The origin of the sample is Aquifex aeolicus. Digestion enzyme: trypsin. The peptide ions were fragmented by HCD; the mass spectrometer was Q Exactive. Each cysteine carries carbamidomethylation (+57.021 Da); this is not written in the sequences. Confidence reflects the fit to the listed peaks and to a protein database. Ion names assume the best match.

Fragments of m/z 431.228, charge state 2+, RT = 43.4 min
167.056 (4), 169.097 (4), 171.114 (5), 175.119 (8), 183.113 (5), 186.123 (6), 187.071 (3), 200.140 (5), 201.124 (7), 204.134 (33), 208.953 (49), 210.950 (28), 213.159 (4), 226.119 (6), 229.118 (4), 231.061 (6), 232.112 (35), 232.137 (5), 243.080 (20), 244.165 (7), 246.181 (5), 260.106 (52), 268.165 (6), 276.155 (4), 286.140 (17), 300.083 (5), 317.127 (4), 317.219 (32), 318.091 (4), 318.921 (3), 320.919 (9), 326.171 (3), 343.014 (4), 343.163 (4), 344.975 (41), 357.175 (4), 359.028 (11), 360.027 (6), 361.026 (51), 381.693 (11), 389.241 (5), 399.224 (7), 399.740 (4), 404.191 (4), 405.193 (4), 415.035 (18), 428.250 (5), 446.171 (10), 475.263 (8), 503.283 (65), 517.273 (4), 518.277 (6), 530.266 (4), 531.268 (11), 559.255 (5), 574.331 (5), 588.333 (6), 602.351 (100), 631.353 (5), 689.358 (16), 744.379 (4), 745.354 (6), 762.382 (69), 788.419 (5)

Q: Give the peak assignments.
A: [(204.134, "y2"), (317.219, "y3"), (503.283, "y5"), (602.351, "y6"), (762.382, "y7"), (381.693, "y7(2+)"), (260.106, "b2"), (186.123, "y2-H2O"), (428.250, "y4-H2O"), (745.354, "y7-NH3"), (232.112, "a2"), (187.071, "int GE"), (317.127, "int CVG"), (357.175, "int GELG"), (399.224, "int VGEL"), (446.171, "int CVGE")]

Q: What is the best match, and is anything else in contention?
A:
* VCVGELGK	very strong, 99%
Probably mixed in: GIDVSNVR (2+), giving b2 171.114, y1 175.119, b3 286.140, y4 475.263, y5 574.331, y6 689.358